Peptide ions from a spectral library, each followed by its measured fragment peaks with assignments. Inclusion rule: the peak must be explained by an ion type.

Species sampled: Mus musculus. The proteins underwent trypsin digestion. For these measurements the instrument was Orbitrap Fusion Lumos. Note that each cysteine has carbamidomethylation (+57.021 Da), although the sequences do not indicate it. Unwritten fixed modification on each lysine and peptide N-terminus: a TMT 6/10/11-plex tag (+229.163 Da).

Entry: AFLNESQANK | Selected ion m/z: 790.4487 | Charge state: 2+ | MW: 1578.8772
Peak m/z	height %	assignment
230.171	100	whole tag
273.213	11	a1
301.208	20	b1
376.277	28	y1
420.282	6	a2
448.277	16	b2
490.320	6	y2
533.366	4	a3
561.359	14	b3
675.404	8	b4
689.416	4	y4
776.449	7	y5
804.447	6	b5
891.479	4	b6
991.544	3	a7
1019.538	9	b7
Confidence: high

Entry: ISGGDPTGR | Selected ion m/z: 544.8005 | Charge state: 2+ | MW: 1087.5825
Peak m/z	height %	assignment
158.093	12	y1-NH3
171.113	3	int PT-CO
175.119	32	y1
181.097	2	int PT-H2O
199.108	5	int PT
215.114	4	y2-NH3
230.171	47	whole tag
232.141	3	y2
256.130	2	int PTG
315.260	14	a1
316.162	3	y3-NH3
317.110	2	int SGGD
343.255	13	b1
412.231	6	y4-H2O
413.215	12	y4-NH3
430.242	100	y4
430.287	5	b2
487.309	2	b3
659.357	61	b5
746.344	6	y8
Confidence: high